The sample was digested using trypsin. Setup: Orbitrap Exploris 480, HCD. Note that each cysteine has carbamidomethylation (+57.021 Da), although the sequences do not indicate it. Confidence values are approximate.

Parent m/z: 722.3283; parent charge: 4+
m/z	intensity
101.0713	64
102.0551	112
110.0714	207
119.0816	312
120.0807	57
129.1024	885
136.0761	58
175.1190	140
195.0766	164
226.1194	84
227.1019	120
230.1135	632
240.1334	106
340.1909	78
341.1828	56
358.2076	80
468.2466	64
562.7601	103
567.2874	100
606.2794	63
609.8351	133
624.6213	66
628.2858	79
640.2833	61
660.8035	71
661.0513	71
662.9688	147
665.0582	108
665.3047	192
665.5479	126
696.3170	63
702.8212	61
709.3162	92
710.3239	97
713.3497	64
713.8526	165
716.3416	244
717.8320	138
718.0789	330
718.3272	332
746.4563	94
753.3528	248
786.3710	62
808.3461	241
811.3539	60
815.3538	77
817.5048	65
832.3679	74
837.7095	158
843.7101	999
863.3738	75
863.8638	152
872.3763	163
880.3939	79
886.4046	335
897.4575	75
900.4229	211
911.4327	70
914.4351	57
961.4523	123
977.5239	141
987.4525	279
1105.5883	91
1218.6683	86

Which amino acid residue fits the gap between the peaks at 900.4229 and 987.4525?
The gap amounts to 87.0296; the matching residue is serine (S) at residue mass 87.0320.

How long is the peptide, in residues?
26 residues long.

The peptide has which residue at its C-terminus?
R, arginine.

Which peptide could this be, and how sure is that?
1. TQKPSTEENKQGDTMSHSFGEGYATR, probability 0.99

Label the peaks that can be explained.
* 101.0713 = Imm-Q
* 102.0551 = Imm-E
* 110.0714 = Imm-H
* 120.0807 = Imm-F
* 136.0761 = Imm-Y
* 175.1190 = y1
* 230.1135 = b2
* 341.1828 = b3-NH3
* 358.2076 = b3
* 562.7601 = y10++
* 567.2874 = y5
* 606.2794 = y11++
* 624.6213 = y17+++
* 662.9688 = b18+++
* 665.0582 = y24++++
* 665.3047 = y24++++ isotope
* 717.8320 = precursor-H2O++++
* 718.0789 = precursor-NH3++++
* 718.3272 = precursor-NH3++++ isotope
* 753.3528 = y7
* 808.3461 = y15++
* 811.3539 = y22+++
* 843.7101 = y23+++
* 863.3738 = y16-H2O++
* 863.8638 = y16-NH3++
* 872.3763 = y16++
* 886.4046 = y24+++
* 900.4229 = y8
* 987.4525 = y9